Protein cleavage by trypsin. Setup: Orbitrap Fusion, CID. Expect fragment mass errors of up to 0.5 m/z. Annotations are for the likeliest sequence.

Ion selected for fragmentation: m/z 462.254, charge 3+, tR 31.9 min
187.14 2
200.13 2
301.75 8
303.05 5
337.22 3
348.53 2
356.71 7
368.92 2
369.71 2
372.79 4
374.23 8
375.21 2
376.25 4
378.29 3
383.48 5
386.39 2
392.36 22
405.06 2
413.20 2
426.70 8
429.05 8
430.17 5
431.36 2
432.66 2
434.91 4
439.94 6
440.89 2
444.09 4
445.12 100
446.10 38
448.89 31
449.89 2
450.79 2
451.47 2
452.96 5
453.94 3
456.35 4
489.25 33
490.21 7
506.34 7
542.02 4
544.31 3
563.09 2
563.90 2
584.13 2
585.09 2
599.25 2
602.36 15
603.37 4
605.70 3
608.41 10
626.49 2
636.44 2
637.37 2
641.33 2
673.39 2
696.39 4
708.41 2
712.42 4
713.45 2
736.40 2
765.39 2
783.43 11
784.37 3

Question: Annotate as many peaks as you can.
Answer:
374.23 → y3
489.25 → y4
602.36 → y5
673.39 → y6
337.22 → y6++
372.79 → y7++
641.33 → b5
712.42 → b6
356.71 → b6++
783.43 → b7
392.36 → b7++
448.89 → b8++
506.34 → b9++
375.21 → y3 isotope
490.21 → y4 isotope
603.37 → y5 isotope
713.45 → b6 isotope
784.37 → b7 isotope

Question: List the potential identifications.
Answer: RQQLDAALDAQR
Confidence: confident

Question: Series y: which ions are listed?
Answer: y3, y4, y5, y6 and y7.

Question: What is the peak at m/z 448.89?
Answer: Peak at m/z 448.89, assigned b8++: the first 8 residues (RQQLDAAL), charge 2+.

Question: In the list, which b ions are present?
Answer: b5, b6, b7, b8 and b9.

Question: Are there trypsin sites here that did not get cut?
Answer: 1 (after R1).